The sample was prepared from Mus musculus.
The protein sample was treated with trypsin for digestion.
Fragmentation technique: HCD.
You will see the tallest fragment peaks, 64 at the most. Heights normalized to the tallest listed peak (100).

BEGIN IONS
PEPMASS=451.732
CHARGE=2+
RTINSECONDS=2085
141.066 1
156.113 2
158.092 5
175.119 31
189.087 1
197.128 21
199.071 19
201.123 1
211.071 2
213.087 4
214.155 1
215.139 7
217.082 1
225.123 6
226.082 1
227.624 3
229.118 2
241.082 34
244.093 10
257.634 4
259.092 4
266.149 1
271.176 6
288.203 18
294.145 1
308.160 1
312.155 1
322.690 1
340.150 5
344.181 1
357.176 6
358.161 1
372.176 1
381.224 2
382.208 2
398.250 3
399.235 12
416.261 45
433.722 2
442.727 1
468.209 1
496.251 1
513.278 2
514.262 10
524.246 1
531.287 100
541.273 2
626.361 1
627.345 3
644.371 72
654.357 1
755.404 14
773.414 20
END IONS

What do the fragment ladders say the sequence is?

For precursor m/z 451.732 and charge 2+: neutral mass 901.449 Da.

From a start of water plus a proton (19.018), the y ions read from the C-terminal end:
y1 175.119: +156.101 = R
y2 288.203: +113.084 = L/I
y3 416.261: +128.058 = Q
y4 531.287: +115.026 = D
y5 644.371: +113.084 = L/I
y6 773.414: +129.043 = E
From the end of the y ladder to the whole peptide (MH+): 129.04 = a gap consistent with E

b ladder, read from the N-terminal end, beginning with a proton (1.007):
b2 259.092: +258.085 = a gap consistent with E + E
b3 372.176: +113.084 = L/I

Result: <gap 129.04>ELDQLR, incomplete where a mass is shown. Mass does not tell L from I, so L stands for either.

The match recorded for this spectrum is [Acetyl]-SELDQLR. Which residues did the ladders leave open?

[Acetyl]-S accounts for the 129.04 gap (calc. 129.043).
Peptide mass: 901.451 Da (calculated).

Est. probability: 0.99
Annotation:
  175.119 y1
  288.203 y2
  416.261 y3
  531.287 y4
  266.149 y4(2+)
  644.371 y5
  322.690 y5(2+)
  773.414 y6
  259.092 b2
  372.176 b3
  158.092 y1-NH3
  271.176 y2-NH3
  398.250 y3-H2O
  399.235 y3-NH3
  513.278 y4-H2O
  514.262 y4-NH3
  257.634 y4-NH3(2+)
  626.361 y5-H2O
  627.345 y5-NH3
  755.404 y6-H2O
  241.082 b2-H2O
  344.181 a3
  442.727 precursor-H2O(2+)
  201.123 internal LD-CO
  229.118 internal LD
  244.093 internal DQ
  340.150 internal ELD-H2O
  357.176 internal LDQ
  358.161 internal ELD